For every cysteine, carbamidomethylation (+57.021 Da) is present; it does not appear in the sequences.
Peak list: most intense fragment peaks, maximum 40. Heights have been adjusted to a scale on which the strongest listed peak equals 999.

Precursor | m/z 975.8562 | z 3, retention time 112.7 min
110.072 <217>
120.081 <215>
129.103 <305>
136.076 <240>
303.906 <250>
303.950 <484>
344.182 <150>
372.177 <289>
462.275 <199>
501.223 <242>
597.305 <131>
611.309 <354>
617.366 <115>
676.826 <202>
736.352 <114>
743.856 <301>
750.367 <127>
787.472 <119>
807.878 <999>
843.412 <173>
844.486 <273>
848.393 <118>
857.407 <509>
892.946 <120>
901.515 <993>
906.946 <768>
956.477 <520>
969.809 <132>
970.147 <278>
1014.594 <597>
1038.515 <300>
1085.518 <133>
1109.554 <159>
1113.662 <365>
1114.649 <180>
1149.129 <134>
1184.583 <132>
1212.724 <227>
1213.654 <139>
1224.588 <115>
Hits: {"(ac)-TDLEKPSITGHMFDVVVIGGGISGLAAAK": "very high, 99%"}
Mods: acetylation on the N-terminus
Calculated monoisotopic mass: 2924.5317 Da
Explained intensity: 69%
Backbone bonds with an ion: 14 of 28
Protein: Amine oxidase [flavin-containing] A (Maoa, Q64133)
Taxon: Mus musculus
Measured neutral mass: 2924.547 Da
Order not shown by the fragments: T1-L3, P6-H11, G21-I22, S23-K29
Labelled peaks:
110.072 <217> immonium H
120.081 <215> immonium F
129.103 <305> y1-H2O
136.076 <240> n/a
303.906 <250> n/a
303.950 <484> n/a
344.182 <150> a3
372.177 <289> b3
462.275 <199> n/a
501.223 <242> b4
597.305 <131> n/a
611.309 <354> b11++
617.366 <115> y7
676.826 <202> b12++
736.352 <114> n/a
743.856 <301> n/a
750.367 <127> b13++
787.472 <119> y9
807.878 <999> b14++
843.412 <173> n/a
844.486 <273> y10
848.393 <118> b15-H2O++
857.407 <509> b15++
892.946 <120> n/a
901.515 <993> y11
906.946 <768> b16++
956.477 <520> b17++
969.809 <132> n/a
970.147 <278> n/a
1014.594 <597> y12
1038.515 <300> n/a
1085.518 <133> n/a
1109.554 <159> n/a
1113.662 <365> y13
1114.649 <180> n/a
1149.129 <134> y24++
1184.583 <132> n/a
1212.724 <227> y14
1213.654 <139> n/a
1224.588 <115> n/a

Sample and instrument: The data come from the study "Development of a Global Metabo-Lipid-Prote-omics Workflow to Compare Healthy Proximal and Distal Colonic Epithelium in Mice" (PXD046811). The material is from Mus musculus. Sample conditions: genotype: wild type; health: healthy. Proteolysis was carried out with trypsin. The mass spectrometer used was Q Exactive HF-X, with HCD as the fragmentation method.